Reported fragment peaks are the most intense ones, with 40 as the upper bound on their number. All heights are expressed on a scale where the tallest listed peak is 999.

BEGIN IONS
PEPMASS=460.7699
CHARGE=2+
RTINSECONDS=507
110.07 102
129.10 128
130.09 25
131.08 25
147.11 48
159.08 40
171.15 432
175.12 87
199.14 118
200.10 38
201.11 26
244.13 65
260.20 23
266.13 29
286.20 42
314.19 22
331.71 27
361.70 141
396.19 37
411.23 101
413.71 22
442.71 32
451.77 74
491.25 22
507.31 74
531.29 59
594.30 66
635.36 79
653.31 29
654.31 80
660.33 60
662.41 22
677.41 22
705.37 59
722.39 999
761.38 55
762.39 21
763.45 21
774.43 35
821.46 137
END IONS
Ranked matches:
1. VVSQFRGK 99%
Chemical formula: C41H69N13O11; Matched intensity: 70%; Bond coverage: 5 of 7; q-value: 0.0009; Source protein: Large ribosomal subunit protein bL21 (rplU, B2UNV2); Position in protein: 65-72; Protein's organism: Akkermansia muciniphila; Observed mass: 919.525 Da; Stretches of unproven order: F5-G7
Assigned peaks: 147.11 [y1], 507.31 [y4], 635.36 [y5], 722.39 [y6], 361.70 [y6 2+], 821.46 [y7], 411.23 [y7 2+], 199.14 [b2], 774.43 [b7], 129.10 [y1-H2O], 130.09 [y1-NH3], 705.37 [y6-NH3], 171.15 [a2], 451.77 [parent-H2O 2+]

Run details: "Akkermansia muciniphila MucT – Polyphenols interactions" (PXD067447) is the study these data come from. Sample organism: Akkermansia muciniphila ATCC BAA-835. The sample: strain: MucT (ATCC BAA-835); material: cells; medium: basal medium; treatment: vehicle control; time: 12 h. The enzyme used for digestion was trypsin. The mass spectrometer used was Orbitrap Exploris 480, with HCD as the fragmentation method.